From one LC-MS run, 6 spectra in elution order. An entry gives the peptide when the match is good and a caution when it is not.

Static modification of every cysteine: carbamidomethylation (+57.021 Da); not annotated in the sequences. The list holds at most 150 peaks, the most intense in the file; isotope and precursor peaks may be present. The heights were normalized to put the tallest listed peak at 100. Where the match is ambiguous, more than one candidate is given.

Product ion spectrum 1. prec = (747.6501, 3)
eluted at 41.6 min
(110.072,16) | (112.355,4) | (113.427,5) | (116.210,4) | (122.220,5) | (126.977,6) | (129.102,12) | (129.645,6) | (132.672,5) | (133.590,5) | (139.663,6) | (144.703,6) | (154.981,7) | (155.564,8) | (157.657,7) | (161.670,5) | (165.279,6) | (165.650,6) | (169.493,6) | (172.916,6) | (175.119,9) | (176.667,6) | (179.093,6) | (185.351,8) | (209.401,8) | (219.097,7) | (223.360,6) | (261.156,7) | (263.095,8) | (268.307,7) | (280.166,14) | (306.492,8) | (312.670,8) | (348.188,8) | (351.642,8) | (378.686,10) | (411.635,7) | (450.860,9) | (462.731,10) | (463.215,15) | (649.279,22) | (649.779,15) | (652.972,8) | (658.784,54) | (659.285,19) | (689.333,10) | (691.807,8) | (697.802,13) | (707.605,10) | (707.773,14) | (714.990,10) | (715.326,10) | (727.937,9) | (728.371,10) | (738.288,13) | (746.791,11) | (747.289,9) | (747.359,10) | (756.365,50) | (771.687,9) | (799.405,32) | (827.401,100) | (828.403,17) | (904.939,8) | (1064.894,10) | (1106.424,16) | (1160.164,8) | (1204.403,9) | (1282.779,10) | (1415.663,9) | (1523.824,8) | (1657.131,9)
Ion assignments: y1-H2O 129.102, y2 261.156, y3 348.188, b7++ 378.686, b9++ 462.731, y4 463.215, y6 649.279, y13-H3PO4++ 658.784, y13-H3PO4++ isotope 659.285, y13++ 707.773, p-H3PO4+++ 714.990, p-H3PO4+++ isotope 715.326, a7 728.371, b7 756.365, a8 799.405, b8 827.401, b8 isotope 828.403, y11-H3PO4 1106.424, y11 1204.403
Best candidate: TARPNSEAPLSGS[Phospho]EDADDSNK
ID confidence: low
Could also be: TARPNSEAPLS[Phospho]GSEDADDSNK [very low]

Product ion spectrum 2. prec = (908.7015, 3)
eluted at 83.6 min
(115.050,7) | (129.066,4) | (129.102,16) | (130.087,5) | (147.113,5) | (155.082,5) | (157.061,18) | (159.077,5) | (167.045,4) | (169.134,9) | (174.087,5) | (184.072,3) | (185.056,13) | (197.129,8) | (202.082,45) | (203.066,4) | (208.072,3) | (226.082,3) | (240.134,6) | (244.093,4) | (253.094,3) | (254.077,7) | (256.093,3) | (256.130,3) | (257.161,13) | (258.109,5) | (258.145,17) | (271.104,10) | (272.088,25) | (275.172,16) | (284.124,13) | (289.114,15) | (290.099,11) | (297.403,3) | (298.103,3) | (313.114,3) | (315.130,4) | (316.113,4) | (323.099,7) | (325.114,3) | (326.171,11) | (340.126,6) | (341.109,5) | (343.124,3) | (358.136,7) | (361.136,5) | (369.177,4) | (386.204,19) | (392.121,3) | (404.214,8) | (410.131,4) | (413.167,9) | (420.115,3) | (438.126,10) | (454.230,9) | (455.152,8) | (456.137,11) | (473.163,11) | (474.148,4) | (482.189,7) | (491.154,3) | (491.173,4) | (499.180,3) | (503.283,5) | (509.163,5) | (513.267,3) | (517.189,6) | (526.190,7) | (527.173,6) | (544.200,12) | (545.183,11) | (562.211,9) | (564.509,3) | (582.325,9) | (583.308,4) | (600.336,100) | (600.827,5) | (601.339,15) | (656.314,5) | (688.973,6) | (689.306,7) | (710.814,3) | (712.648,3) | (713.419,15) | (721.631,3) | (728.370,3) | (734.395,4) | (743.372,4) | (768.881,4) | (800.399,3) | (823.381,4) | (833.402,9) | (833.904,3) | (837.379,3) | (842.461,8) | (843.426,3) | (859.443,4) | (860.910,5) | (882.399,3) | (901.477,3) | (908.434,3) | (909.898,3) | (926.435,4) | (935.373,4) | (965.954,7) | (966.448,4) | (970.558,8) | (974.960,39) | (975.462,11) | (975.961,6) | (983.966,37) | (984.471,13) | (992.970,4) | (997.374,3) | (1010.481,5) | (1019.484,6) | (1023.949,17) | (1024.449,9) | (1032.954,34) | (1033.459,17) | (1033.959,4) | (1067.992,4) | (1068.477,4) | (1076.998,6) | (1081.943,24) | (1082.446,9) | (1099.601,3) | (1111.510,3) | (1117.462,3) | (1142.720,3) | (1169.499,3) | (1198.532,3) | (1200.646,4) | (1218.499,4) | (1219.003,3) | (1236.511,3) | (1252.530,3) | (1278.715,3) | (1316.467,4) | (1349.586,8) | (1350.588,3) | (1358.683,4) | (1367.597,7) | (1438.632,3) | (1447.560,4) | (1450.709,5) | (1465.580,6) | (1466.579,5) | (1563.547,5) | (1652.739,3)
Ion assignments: y1-H2O 129.102, y1-NH3 130.087, y1 147.113, PG internal 155.082, PV-CO internal 169.134, a2 174.087, b2-H2O 184.072, b2-NH3 185.056, PV internal 197.129, b2 202.082, SD internal 203.066, y2-H2O 257.161, EQ internal 258.109, y2-NH3 258.145, b3-H2O 271.104, b3-NH3 272.088, y2 275.172, DAP internal 284.124, b3 289.114, SSD internal 290.099, GEE-H2O internal 298.103, GEE internal 316.113, PVE internal 326.171, b4-H2O 358.136, SSDA internal 361.136, y3-H2O 386.204, y3 404.214, PGEE internal 413.167, PVEQ internal 454.230, b5-H2O 473.163, b5-NH3 474.148, b5 491.173, y4 503.283, b6-H2O 544.200, b6-NH3 545.183, b6 562.211, y5-H2O 582.325, y5-NH3 583.308, y5 600.336, y10++ 600.827, y5 isotope 601.339, y6 713.419, y13-H3PO4++ 743.372, y7 842.461, y8 970.558, y18-H3PO4++ 1032.954, y18-H3PO4++ isotope 1033.459, y18-H3PO4++ 2nd isotope 1033.959, y19-H3PO4++ 1068.477, y18++ 1081.943, y18++ isotope 1082.446, y9 1099.601, y19++ 1117.462, y21-H3PO4++ 1169.499, y10 1200.646, y21++ 1218.499, y21++ isotope 1219.003, y14-H3PO4 1652.739
Best candidate: SNSSDAPGEES[Phospho]S[Phospho]SETEKEIPVEQK
ID confidence: low
Could also be: SNSSDAPGEES[Phospho]SS[Phospho]ETEKEIPVEQK [low]; SNSSDAPGEESS[Phospho]S[Phospho]ETEKEIPVEQK [very low]

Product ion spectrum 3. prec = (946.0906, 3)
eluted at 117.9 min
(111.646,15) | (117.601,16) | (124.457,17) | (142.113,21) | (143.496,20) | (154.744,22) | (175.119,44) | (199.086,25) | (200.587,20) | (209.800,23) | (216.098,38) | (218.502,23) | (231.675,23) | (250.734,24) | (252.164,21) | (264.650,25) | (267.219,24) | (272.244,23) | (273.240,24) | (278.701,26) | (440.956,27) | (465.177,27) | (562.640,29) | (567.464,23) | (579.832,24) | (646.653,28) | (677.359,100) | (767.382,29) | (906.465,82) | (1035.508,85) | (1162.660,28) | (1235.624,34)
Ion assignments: y1 175.119, b2 216.098, y6 677.359, y14++ 767.382, y8 906.465, y9 1035.508, y11 1235.624
Best candidate: SQSSEGVSSLSSS[Phospho]PSNSLETQSQSLSR
ID confidence: very low
Could also be: SQSS[Phospho]EGVSSLSSSPSNSLETQSQSLSR [very low]; SQS[Phospho]SEGVSSLSSSPSNSLETQSQSLSR [very low]; SQSSEGVS[Phospho]SLSSSPSNSLETQSQSLSR [very low]

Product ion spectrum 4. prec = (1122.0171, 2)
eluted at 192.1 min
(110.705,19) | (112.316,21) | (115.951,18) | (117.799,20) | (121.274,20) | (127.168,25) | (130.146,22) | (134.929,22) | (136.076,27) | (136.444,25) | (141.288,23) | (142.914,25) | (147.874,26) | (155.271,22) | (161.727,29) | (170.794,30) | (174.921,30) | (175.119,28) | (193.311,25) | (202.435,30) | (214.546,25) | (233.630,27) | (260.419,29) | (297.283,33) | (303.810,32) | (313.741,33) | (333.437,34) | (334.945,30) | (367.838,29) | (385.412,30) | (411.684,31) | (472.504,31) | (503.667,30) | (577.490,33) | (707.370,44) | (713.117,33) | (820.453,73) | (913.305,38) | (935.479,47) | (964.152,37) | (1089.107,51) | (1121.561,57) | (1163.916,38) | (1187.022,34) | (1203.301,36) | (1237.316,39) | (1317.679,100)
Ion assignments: y1 175.119, y7 707.370, y8 820.453, y9 935.479, y12 1317.679
Best candidate: TAQDLETS[Phospho]PVWDLGSSSLTR
ID confidence: low
Could also be: TAQDLET[Phospho]SPVWDLGSSSLTR [very low]; T[Phospho]AQDLETSPVWDLGSSSLTR [very low]

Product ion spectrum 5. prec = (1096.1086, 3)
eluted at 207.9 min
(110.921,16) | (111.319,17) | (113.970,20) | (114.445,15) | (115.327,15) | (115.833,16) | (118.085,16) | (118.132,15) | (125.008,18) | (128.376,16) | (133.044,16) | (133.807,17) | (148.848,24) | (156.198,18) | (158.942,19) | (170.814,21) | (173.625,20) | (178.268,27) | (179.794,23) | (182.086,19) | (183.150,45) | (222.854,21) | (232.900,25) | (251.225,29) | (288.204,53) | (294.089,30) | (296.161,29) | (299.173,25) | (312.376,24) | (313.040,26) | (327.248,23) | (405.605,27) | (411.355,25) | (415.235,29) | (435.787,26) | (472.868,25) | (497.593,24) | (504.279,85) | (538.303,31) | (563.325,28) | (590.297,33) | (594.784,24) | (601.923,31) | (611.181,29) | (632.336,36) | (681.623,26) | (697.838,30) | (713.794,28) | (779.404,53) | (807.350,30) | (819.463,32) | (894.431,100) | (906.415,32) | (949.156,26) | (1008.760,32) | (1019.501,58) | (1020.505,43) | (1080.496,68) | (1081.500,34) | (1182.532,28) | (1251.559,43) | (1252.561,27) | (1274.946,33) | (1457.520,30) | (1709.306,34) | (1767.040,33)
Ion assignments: C(cam) immonium 133.044, a2 183.150, y2 288.204, PPT internal 296.161, y4 504.279, b5-H2O 538.303, PPTFF internal 590.297, y5 632.336, y6 779.404, y7 894.431, b9 1019.501, b9 isotope 1020.505, y9 1080.496, y9 isotope 1081.500, y11 1251.559, y11 isotope 1252.561
Best candidate: LPPTFFCGVCS[Phospho]DTDEDNGNGEDFQSELR
ID confidence: low
Could also be: LPPTFFCGVCSDT[Phospho]DEDNGNGEDFQSELR [low]

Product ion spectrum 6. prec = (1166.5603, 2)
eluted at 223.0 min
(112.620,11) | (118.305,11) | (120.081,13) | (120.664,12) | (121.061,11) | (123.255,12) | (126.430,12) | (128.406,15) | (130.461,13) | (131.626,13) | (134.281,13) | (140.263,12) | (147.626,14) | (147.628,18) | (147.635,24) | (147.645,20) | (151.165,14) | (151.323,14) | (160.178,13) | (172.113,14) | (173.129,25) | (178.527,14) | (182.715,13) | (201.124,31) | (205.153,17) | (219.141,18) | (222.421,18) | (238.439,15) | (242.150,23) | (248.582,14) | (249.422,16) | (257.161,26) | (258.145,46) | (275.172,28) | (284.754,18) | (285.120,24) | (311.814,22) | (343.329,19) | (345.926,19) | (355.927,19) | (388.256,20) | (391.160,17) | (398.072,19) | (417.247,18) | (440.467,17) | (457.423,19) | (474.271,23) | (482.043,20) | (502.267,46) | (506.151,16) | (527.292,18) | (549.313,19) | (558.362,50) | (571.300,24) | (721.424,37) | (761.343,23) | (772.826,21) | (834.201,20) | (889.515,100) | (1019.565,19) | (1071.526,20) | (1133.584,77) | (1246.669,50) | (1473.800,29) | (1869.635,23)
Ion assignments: F immonium 120.081, a2 173.129, b2 201.124, y2-H2O 257.161, y2-NH3 258.145, y2 275.172, y3 388.256, FEN internal 391.160, PAYGL internal 502.267, y5 558.362, y6 721.424, b7-H3PO4 761.343, y8 889.515, y10 1133.584, y11 1246.669, y13 1473.800
Best candidate: SLSQS[Phospho]FENLLDEPAYGLIQK
ID confidence: low
Could also be: SLS[Phospho]QSFENLLDEPAYGLIQK [very low]; S[Phospho]LSQSFENLLDEPAYGLIQK [very low]

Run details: Sample from Mus musculus. Sample conditions: material: cerebellar neural progenitor cells (primary culture); extract: phosphopeptides. The enzyme used for digestion was trypsin. The mass spectrometer was LTQ Orbitrap Elite.